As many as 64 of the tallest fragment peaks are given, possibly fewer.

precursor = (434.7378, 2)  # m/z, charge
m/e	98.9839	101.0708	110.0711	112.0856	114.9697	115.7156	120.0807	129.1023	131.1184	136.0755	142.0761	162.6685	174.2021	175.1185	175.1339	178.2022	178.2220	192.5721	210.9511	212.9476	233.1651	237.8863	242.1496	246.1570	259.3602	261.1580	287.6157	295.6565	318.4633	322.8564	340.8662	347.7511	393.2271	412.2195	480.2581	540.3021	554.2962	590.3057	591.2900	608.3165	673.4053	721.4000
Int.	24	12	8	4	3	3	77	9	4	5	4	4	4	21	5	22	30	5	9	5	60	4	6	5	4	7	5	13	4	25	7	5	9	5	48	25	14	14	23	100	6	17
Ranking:
#1 FLQSFAR | very high
Molecular formula: C41H61N11O10; Precursor error: +0.9 ppm; Share of listed intensity explained: 63%; Bond coverage: 6 of 6; Order not shown by the fragments: none
Peak labels:
  101.0708 imm(Q)
  112.0856 imm(R-NH3)
  120.0807 imm(F)
  175.1185 y1
  233.1651 a2
  242.1496 internal-LQ
  246.1570 y2
  261.1580 b2
  295.6565 y5-H2O++
  393.2271 y3
  480.2581 y4
  590.3057 y5-H2O
  591.2900 y5-NH3
  608.3165 y5
  721.4000 y6

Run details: Derived from Macaca mulatta. For digestion, trypsin was used. Mass spectrometer: Orbitrap Fusion Lumos. Fragmentation method: HCD.